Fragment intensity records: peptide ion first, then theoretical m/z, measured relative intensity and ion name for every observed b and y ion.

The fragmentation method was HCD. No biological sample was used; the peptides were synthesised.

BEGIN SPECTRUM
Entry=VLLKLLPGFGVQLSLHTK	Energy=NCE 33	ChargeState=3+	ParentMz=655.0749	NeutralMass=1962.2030
# Peak m/z;height;label
147.113;0.220;y1
213.160;0.444;b2
248.160;0.193;y2
326.244;0.129;b3
385.219;0.308;y3
413.743;0.117;y7^2
454.339;0.088;b4
491.328;0.068;b9^2
491.788;0.097;y9^2
498.303;0.132;y4
519.839;0.145;b10^2
567.423;0.220;b5
585.336;0.689;y5
642.359;0.561;y12^2
680.507;0.636;b6
698.420;0.969;y6
698.901;0.094;y13^2
819.490;0.122;y15^2
826.478;1.000;y7
834.581;0.450;b8
876.033;0.111;y16^2
981.650;0.160;b9
982.568;0.368;y9
1038.671;0.943;b10
1137.739;0.172;b11
1186.658;0.112;y11
1283.711;0.289;y12
END SPECTRUM

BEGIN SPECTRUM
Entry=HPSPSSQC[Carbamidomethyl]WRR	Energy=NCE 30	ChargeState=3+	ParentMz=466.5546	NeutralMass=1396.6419
# Peak m/z;height;label
175.119;0.075;y1
235.119;0.169;b2
446.714;0.007;y6^2
490.230;0.018;y7^2
538.756;0.273;y8^2
582.272;0.274;y9^2
612.272;0.010;b10^2
630.799;1.000;y10^2
1076.505;0.008;y8
END SPECTRUM

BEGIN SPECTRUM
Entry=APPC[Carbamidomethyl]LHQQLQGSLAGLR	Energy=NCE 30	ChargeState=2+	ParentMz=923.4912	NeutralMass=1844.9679
# Peak m/z;height;label
169.097;0.158;b2
175.119;0.102;y1
345.224;0.033;y3
416.262;0.027;y4
426.181;0.033;b4
539.265;0.098;b5
654.363;0.122;y12^2
673.399;0.081;y7
676.324;0.115;b6
790.920;0.030;y14^2
801.458;0.131;y8
804.382;0.073;b7
839.446;0.396;y15^2
887.973;1.000;y16^2
914.542;0.171;y9
1042.600;0.210;y10
1170.659;0.246;y11
1307.718;0.285;y12
1420.802;0.033;y13
1580.833;0.079;y14
1677.885;0.239;y15
END SPECTRUM

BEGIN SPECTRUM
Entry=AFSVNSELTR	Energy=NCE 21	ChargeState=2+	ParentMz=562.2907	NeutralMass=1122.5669
# Peak m/z;height;label
175.119;0.068;y1
219.113;0.582;b2
276.167;0.088;y2
306.145;0.228;b3
360.188;0.023;y6^2
389.251;0.083;y3
405.213;0.070;b4
409.722;0.020;y7^2
453.238;0.261;y8^2
518.293;0.096;y4
519.256;0.049;b5
526.772;0.183;y9^2
605.325;0.218;y5
719.368;0.711;y6
735.331;0.013;b7
818.437;0.217;y7
848.415;0.031;b8
905.469;1.000;y8
949.463;0.013;b9
1052.537;0.005;y9
END SPECTRUM

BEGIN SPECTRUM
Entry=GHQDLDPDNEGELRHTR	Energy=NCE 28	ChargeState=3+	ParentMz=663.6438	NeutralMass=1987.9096
# Peak m/z;height;label
175.119;0.028;y1
195.088;0.464;b2
323.146;0.101;b3
341.709;0.030;y5^2
413.226;0.009;y3
434.741;0.030;y7^2
438.173;0.055;b4
551.257;0.043;b5
556.284;0.131;y9^2
662.324;1.000;y11^2
666.284;0.174;b6
719.837;0.099;y12^2
776.379;0.141;y13^2
833.893;0.286;y14^2
878.364;0.018;b8
897.922;0.598;y15^2
END SPECTRUM